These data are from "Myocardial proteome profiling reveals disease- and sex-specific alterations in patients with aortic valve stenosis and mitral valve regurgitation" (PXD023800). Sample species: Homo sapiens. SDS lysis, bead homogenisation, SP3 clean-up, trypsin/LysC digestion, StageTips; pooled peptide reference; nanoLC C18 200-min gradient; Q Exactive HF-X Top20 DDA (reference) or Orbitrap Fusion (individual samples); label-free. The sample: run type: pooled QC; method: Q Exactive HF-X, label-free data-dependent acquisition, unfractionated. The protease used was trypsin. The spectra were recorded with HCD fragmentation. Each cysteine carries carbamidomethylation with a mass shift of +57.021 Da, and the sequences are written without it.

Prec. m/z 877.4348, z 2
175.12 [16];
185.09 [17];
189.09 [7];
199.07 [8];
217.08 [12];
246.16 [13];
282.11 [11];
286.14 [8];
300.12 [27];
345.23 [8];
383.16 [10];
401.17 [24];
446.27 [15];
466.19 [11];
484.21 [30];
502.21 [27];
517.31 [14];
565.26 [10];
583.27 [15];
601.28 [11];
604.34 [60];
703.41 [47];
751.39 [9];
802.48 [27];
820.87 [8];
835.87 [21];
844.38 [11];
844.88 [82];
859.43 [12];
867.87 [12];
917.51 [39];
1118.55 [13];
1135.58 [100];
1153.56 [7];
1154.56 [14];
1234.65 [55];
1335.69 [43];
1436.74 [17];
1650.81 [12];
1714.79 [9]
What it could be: {"DTTTTVW[Dioxidation]DVVSATVAR": 0.90}
Mods: dioxidation on W7
Formula: C74H120N20O29
Monoisotopic mass: 1752.8530 Da
Precursor mass error: +1.2 ppm
Matched intensity: 65%
Backbone bonds with an ion: 14 of 15
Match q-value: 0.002
Protein match: Titin (TTN, Q8WZ42)
Precursor neutral mass: 1752.855 Da
Peak labels: 175.12 [y1], 189.09 [a2], 199.07 [b2-H2O], 217.08 [b2], 246.16 [y2], 300.12 [b3-H2O], 345.23 [y3], 401.17 [b4-H2O], 446.27 [y4], 502.21 [b5-H2O], 517.31 [y5], 601.28 [b6-H2O], 604.34 [y6], 703.41 [y7], 802.48 [y8], 917.51 [y9], 1118.55 [y10-NH3], 1135.58 [y10], 1234.65 [y11], 1335.69 [y12], 1436.74 [y13]